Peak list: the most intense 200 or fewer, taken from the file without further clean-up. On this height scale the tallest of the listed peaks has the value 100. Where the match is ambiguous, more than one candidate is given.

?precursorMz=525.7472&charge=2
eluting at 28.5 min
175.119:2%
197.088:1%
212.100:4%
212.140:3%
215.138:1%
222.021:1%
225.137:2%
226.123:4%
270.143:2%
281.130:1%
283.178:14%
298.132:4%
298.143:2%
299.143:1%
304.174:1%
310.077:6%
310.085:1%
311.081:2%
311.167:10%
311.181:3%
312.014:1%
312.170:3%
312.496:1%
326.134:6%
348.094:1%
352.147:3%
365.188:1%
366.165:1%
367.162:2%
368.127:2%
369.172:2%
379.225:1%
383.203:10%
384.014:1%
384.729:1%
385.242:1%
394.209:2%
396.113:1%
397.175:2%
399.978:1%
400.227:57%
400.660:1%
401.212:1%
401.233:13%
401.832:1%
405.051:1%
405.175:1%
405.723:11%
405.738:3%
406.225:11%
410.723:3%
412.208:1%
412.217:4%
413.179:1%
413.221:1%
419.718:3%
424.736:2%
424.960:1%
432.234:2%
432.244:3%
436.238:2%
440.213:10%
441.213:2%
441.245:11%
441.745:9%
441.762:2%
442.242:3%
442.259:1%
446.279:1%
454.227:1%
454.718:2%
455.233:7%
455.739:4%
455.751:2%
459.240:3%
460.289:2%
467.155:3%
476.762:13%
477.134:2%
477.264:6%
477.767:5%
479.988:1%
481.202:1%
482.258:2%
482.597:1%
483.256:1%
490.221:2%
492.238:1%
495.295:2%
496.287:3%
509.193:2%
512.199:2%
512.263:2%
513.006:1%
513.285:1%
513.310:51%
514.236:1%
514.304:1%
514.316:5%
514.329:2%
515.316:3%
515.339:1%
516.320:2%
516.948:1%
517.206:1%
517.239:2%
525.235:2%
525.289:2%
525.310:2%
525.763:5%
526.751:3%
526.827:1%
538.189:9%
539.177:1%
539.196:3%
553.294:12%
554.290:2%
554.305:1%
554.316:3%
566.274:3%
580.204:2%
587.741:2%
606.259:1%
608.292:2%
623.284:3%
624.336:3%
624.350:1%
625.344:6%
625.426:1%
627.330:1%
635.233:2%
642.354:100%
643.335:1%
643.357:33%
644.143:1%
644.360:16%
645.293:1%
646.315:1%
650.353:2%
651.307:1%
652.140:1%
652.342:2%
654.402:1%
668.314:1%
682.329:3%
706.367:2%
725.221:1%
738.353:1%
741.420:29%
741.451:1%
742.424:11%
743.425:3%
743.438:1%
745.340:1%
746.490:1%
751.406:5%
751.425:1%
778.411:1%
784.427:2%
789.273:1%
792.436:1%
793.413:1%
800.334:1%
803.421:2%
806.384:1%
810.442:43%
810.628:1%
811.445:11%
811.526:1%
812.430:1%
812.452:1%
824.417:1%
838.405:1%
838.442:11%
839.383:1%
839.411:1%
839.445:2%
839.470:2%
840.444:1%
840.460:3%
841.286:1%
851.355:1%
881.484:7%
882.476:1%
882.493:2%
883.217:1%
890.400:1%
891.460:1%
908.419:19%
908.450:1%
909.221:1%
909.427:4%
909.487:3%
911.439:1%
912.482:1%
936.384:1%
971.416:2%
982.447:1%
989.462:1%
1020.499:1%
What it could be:
1. AAS(ph)VELPQR - very high
Modified residues: phosphorylation on S3
Elemental formula: C41H72N13O17P
Calculated mass: 1049.4907 Da
Precursor error: -10.3 ppm
Share of listed intensity explained: 68%
Protein's organism: Homo sapiens
Measured neutral mass: 1049.480 Da
Order taken from the database: P7-Q8
Peak assignments: 175.119 y1 | 212.100 b3-H3PO4 | 310.077 b3 | 311.081 b3 13C | 311.167 b4-H3PO4 | 312.170 b4-H3PO4 13C | 383.203 y3-NH3 | 396.113 int(S(ph)VE) | 400.227 y3 | 401.233 y3 13C | 405.723 y7-H3PO4²⁺ | 406.225 y7-H3PO4²⁺ 13C | 440.213 b5-H3PO4 | 441.213 b5-H3PO4 13C | 441.245 y8-H3PO4²⁺ | 441.745 y8-H3PO4²⁺ 13C | 442.242 y8-H3PO4²⁺ 13C2 | 454.718 y7²⁺ | 467.155 int(AS(ph)VE) | 476.762 prec-H3PO4²⁺ | 477.264 prec-H3PO4²⁺ 13C | 477.767 prec-H3PO4²⁺ 13C2 | 496.287 y4-NH3 | 513.310 y4 | 514.316 y4 13C | 515.316 y4 13C2 | 516.320 y4 13C3 | 517.239 prec-NH3²⁺ | 538.189 b5 | 539.196 b5 13C | 553.294 b6-H3PO4 | 624.336 y5-H2O | 642.354 y5 | 643.357 y5 13C | 644.360 y5 13C2 | 650.353 b7-H3PO4 | 741.420 y6 | 742.424 y6 13C | 743.425 y6 13C2 | 778.411 b8-H3PO4 | 810.442 y7-H3PO4 | 811.445 y7-H3PO4 13C | 812.452 y7-H3PO4 13C2 | 881.484 y8-H3PO4 | 882.493 y8-H3PO4 13C | 890.400 y7-H2O | 908.419 y7 | 909.427 y7 13C

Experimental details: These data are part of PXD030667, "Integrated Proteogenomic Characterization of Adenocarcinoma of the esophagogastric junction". Organism of origin: Homo sapiens. Cleavage enzyme: trypsin. For these measurements the instrument was autoflex.